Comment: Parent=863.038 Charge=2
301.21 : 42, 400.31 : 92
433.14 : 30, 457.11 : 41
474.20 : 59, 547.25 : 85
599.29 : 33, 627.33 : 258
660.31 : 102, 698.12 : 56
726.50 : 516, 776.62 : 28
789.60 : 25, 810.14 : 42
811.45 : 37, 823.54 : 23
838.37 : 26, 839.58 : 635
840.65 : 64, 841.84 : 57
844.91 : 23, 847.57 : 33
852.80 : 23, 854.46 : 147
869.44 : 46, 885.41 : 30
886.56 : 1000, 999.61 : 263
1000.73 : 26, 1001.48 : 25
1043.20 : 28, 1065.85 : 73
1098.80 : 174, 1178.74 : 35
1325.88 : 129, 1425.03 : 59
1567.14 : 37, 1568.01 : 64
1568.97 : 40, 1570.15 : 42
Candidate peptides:
- [+229.1629]-AVGK[+42.0106]VIPELNGK[+229.1629] [almost certain]
Chemical formula: C73[13C]8H139N17[15N]2O21 | Monoisotopic mass: 1724.0602 Da | From protein: Glyceraldehyde-3-phosphate dehydrogenase (GAPDH, P04406) | Location: 216-227 | Species: Homo sapiens
Fragment ions:
ion	m/z
y(6)	886.56
b(6)	839.58
b(5)	726.50
y(7)	999.61
b(4)	627.33
y(8)	1098.80
y(10)	1325.88
y(4)	660.31
b(2)	400.31
y(3)	547.25
b(8)	1065.85
b(6)+i	840.65
y(11)	1425.03
y(6)-NH3	869.44
b(1)	301.21
b(9)	1178.74
a(4)	599.29
y(2)	433.14
y(7)+i	1000.73
y(5)	789.60

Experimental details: Taxonomy: Homo sapiens. Conditions of this sample: material: cells; health: high grade serous ovarian cancer; extract: acetyl-lysine peptide enrichment (acetylome); multiplexed conditions: cell line pairs (platinum-sensitive and resistant), carboplatin 8 h, 24 h or vehicle, plus bridge channel. Digest: trypsin. Tandem mass spectra were obtained on Orbitrap Fusion by means of CID fragmentation. The fragment scans are low resolution (about ±0.5 m/z).